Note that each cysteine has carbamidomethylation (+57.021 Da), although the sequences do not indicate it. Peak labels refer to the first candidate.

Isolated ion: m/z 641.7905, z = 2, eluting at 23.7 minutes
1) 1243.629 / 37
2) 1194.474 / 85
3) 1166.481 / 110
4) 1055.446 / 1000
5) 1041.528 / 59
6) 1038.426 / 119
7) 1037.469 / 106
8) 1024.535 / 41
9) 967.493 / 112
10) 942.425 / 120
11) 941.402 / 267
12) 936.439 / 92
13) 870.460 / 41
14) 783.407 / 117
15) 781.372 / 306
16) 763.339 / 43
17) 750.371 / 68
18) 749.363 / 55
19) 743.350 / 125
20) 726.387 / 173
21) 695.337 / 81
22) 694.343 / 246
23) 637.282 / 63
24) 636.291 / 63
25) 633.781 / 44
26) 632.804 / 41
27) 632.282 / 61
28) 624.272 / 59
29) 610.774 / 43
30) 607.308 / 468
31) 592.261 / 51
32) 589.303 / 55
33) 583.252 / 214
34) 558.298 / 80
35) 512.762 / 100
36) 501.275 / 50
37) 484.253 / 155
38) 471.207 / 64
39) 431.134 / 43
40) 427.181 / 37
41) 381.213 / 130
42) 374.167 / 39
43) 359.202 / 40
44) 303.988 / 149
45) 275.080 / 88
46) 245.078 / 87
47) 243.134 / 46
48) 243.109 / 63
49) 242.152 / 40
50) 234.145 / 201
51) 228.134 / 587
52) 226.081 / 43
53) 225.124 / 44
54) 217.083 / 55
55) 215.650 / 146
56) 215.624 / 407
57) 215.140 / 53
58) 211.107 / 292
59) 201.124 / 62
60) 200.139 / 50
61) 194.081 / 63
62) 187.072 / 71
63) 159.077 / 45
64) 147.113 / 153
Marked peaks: 147.11 is y(1) +K, 234.15 is y(2) +S, 381.21 is y(3) +F, 607.31 is y(5) +PE, 694.34 is y(6) +S, 781.37 is y(7) +S, 941.40 is y(8) +C, 471.21 is y(8)^2, 1055.45 is y(9) +N, 592.26 is y(10)^2 +Q, 228.13 is b(2) +VQ, 589.30 is y(5)-H2O, 1038.43 is y(9)-NH3, 1166.48 is y(10)-NH3, 583.25 is y(10)-H2O^2, 211.11 is b(2)-NH3, 200.14 is a(2), 243.11 is internal-QN, 275.08 is internal-NC
Putative peptide: VQNCSSPEFSK, high
Mods: only the fixed ones
Elemental formula: C53H83N15O20S
Monoisotopic mass: 1281.5660 Da
Organism: Bos taurus
Residues whose order the peaks leave open: P7-E8
Probably mixed in: GEAGPSGPAGPTGAR [z=2] - 187.07 is b(2), 501.28 is y(5), 558.30 is y(6), 726.39 is y(8), 783.41 is y(9), 967.49 is y(11)

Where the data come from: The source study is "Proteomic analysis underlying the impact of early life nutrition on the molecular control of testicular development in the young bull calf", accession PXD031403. Sample origin: Bos taurus. Sample conditions: material: testes parenchyma. Protease: trypsin. The instrument was Q Exactive, and the fragmentation method was HCD.